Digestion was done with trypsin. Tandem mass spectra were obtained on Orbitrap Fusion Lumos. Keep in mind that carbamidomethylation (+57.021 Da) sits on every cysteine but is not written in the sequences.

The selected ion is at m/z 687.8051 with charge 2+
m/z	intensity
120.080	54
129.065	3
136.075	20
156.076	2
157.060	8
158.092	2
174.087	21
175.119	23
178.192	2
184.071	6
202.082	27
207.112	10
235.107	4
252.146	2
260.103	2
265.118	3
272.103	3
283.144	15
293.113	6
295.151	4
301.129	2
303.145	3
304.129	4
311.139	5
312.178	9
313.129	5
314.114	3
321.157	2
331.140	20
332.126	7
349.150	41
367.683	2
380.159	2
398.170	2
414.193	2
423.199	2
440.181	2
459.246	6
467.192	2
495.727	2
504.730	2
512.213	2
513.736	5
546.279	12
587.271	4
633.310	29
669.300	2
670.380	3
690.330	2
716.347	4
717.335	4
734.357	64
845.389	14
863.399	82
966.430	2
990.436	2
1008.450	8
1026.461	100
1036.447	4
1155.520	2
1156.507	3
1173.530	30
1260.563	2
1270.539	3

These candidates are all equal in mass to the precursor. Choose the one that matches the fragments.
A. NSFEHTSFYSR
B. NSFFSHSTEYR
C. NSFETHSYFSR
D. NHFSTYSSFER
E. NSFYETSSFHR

E fits best. Compare the matched b and y ions: 8 for A, 8 for B, 8 for C, 2 for D and 16 for E.

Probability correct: 99%
Labelled peaks: 120.080 imm. F, 136.075 imm. Y, 158.092 y1-NH3+, 174.087 a2+, 175.119 y1+, 184.071 b2-H2O+, 202.082 b2+, 207.112 internal SF-CO, 235.107 internal SF, 265.118 internal YE-CO, 283.144 internal FY-CO, 293.113 internal YE, 295.151 y2-NH3+, 311.139 internal FY, 312.178 y2+, 321.157 a3+, 331.140 b3-H2O+, 332.126 b3-NH3+, 349.150 b3+, 367.683 y6++, 380.159 internal SFY-H2O, 398.170 internal SFY, 423.199 y7-H2O++, 440.181 internal FYE, 459.246 y3+, 504.730 y8-H2O++, 512.213 b4+, 513.736 y8++, 546.279 y4+, 587.271 y9++, 633.310 y5+, 716.347 y6-H2O+, 717.335 y6-NH3+, 734.357 y6+, 845.389 y7-H2O+, 863.399 y7+, 1008.450 y8-H2O+, 1026.461 y8+, 1155.520 y9-H2O+, 1156.507 y9-NH3+, 1173.530 y9+, 1260.563 y10+